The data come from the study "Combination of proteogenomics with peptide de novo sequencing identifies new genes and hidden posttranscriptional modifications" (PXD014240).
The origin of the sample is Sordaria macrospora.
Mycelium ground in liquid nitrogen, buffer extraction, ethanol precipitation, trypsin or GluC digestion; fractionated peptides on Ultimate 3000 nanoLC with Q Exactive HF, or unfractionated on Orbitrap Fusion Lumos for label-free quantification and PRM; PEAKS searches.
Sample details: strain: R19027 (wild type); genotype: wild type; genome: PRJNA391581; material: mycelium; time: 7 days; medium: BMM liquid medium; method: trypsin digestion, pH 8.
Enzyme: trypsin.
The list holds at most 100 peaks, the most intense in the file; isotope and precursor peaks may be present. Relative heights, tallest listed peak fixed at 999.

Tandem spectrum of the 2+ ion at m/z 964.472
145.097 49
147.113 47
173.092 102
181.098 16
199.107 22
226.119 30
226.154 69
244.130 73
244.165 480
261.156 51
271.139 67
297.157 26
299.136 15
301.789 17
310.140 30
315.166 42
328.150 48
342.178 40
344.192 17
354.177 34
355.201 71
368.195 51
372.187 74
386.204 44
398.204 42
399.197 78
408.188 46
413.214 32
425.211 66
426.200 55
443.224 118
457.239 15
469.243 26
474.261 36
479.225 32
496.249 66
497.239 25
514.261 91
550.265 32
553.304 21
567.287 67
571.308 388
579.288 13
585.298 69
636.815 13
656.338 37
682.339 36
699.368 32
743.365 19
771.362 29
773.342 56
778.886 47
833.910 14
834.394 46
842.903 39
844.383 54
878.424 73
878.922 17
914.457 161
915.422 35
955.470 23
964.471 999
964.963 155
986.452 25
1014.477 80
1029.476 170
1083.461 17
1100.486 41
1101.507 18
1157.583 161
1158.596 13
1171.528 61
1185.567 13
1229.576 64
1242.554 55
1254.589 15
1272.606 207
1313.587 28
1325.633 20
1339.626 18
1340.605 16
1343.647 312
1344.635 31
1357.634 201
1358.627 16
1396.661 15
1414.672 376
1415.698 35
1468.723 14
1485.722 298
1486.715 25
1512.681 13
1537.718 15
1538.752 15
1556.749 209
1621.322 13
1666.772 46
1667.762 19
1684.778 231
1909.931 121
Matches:
1. TAAQAAAADKDSQQPTEPK (0.99)
Mods: none
Monoisotopic mass: 1926.9283 Da
Backbone bonds with an ion: 16 of 18
Protein match: Association with the SNF1 complex (ASC) domain-containing protein (SMACR_02677, A0A8S9A2K6)
Position in protein: 329-347
Precursor neutral mass: 1926.929 Da
Interpreted peaks: prec++ at 964.47, y2+ at 244.17, y5+ at 571.31, y13+ at 1414.67, y12+ at 1343.65, y14+ at 1485.72, b17+ at 1684.78, y15+ at 1556.75, y11+ at 1272.61, b14+ at 1357.63, y9+ at 1029.48, y10+ at 1157.58, y8+ at 914.46, b5+ at 443.22, b2+ at 173.09, b6+ at 514.26, b11+ at 1014.48, b4+ at 372.19, b3+ at 244.13, y17++ at 878.42, y3-H2O+ at 355.20, y2-H2O+ at 226.15, b7+ at 585.30, b7-H2O+ at 567.29, int(AAQ) at 271.14, b6-H2O+ at 496.25, b5-H2O+ at 425.21, b13+ at 1229.58, b5-NH3+ at 426.20, a2+ at 145.10, int(PTE) at 328.15, y15++ at 778.89, y1+ at 147.11, b17-NH3++ at 834.39, b17-H2O+ at 1666.77, int(AADK) at 386.20, int(ADK) at 315.17, int(AAQA) at 342.18, b17++ at 842.90, b8+ at 656.34, y6-NH3+ at 682.34, y4+ at 474.26, b4-H2O+ at 354.18, y6+ at 699.37, b3-H2O+ at 226.12, int(PTE-H2O) at 310.14, b9+ at 771.36, b6-NH3+ at 497.24, y14+ isotope at 1486.72, prec-H2O++ at 955.47, int(PT) at 199.11, y5-H2O+ at 553.30, y12-H2O+ at 1325.63, y14++ at 743.37, b17-H2O+ isotope at 1667.76, b12+ at 1101.51, b14-H2O+ at 1339.63, a4+ at 344.19, y17++ isotope at 878.92, b14-NH3+ at 1340.61, int(PT-H2O) at 181.10, b14+ isotope at 1358.63, y11-H2O+ at 1254.59, b16-H2O+ at 1537.72, y13-H2O+ at 1396.66, y15-H2O+ at 1538.75, y16-H2O++ at 833.91, y11++ at 636.82, y10++ at 579.29, y10+ isotope at 1158.60